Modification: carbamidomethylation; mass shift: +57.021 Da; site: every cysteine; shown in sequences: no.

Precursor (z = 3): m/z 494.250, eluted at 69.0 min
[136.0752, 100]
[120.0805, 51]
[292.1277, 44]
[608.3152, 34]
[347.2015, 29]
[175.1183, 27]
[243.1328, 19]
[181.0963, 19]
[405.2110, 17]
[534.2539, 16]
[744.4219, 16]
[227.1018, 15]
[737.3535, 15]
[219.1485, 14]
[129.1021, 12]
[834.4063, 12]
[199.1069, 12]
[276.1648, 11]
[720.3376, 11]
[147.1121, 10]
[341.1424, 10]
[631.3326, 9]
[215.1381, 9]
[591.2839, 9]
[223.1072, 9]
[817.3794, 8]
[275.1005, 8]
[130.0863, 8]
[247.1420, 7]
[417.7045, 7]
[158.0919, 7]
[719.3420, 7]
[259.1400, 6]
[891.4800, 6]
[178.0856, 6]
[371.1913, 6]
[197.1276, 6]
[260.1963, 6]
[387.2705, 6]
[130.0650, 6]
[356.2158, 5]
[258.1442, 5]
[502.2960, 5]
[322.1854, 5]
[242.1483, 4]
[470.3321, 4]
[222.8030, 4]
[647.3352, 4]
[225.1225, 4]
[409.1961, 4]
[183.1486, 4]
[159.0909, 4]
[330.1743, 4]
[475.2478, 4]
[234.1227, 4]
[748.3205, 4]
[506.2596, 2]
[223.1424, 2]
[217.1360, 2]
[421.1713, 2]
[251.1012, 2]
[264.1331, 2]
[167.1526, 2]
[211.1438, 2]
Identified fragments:
* 136.0752 = immonium Y
* 120.0805 = immonium F
* 292.1277 = b_2
* 608.3152 = y_5
* 347.2015 = y_3
* 175.1183 = y_1
* 243.1328 = internal LE
* 405.2110 = b_3
* 534.2539 = b_4
* 227.1018 = internal PE
* 737.3535 = y_6
* 834.4063 = y_7
* 199.1069 = internal PE-CO
* 276.1648 = y_2
* 341.1424 = internal PEN
* 215.1381 = internal LE-CO
* 591.2839 = y_5-NH3
* 817.3794 = y_7-NH3
* 275.1005 = b_2-NH3
* 417.7045 = y_7(2+)
* 158.0919 = y_1-NH3
* 719.3420 = y_6-H2O
* 259.1400 = y_2-NH3
* 371.1913 = internal QLE
* 356.2158 = internal LEI
* 242.1483 = internal QL
* 647.3352 = b_5
* 225.1225 = internal LE-H2O
* 409.1961 = y_7-NH3(2+)
* 183.1486 = internal IP-CO
* 330.1743 = y_3-NH3
* 506.2596 = a_4
* 264.1331 = a_2
* 211.1438 = internal IP
Call: YQLEIPENFATR
Confidence: firm, 99%
Bond coverage: 9 of 11 | Order taken from the database: Y1-Q2, N8-F9

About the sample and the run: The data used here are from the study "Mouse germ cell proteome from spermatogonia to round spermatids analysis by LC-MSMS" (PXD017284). The sample analysed here came from Mus musculus. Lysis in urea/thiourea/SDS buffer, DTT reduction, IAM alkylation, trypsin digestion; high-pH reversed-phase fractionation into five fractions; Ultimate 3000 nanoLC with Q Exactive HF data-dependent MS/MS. The sample: material: male germ cells; fraction: fraction 2. The protein sample was treated with trypsin for digestion. Spectra were acquired by HCD fragmentation; the instrument was Q Exactive HF.